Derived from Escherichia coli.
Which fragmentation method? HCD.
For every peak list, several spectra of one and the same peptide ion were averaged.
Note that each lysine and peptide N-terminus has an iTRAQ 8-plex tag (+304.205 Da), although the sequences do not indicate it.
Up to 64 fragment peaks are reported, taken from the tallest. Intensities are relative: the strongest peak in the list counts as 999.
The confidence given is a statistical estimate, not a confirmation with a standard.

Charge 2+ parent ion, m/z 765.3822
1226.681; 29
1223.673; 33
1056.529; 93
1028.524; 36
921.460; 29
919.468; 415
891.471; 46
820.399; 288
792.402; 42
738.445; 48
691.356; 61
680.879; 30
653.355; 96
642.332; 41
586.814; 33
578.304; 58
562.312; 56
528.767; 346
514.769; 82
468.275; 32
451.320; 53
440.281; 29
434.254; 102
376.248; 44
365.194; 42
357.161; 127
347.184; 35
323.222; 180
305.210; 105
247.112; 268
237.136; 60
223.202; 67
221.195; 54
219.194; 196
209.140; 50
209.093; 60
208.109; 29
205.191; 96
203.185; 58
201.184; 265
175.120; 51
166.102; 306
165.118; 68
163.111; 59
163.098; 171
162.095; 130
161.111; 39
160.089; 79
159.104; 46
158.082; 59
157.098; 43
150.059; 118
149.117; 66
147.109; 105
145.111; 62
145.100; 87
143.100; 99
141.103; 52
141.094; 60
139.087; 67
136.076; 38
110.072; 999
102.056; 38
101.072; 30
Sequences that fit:
- EQEEVHVQPM [0.99]
Modifications: only the fixed ones
Chemical formula: C58[13C]7H104N17[15N]O22S
Explained intensity: 51%
Bonds covered: 9 of 9
Protein's organism: Escherichia coli
Assignments:
imm(Q)	101.072
imm(E)	102.056
imm(H)	110.072
y1	150.059
VH-CO internal	209.140
VH internal	237.136
y2	247.112
intact tag	305.210
y3-H2O	357.161
HVQ internal	365.194
b1	434.254
b6++	528.767
b2	562.312
b7++	578.304
b8++	642.332
b3	691.356
a4	792.402
b4	820.399
a5	891.471
b5	919.468
a6	1028.524
b6	1056.529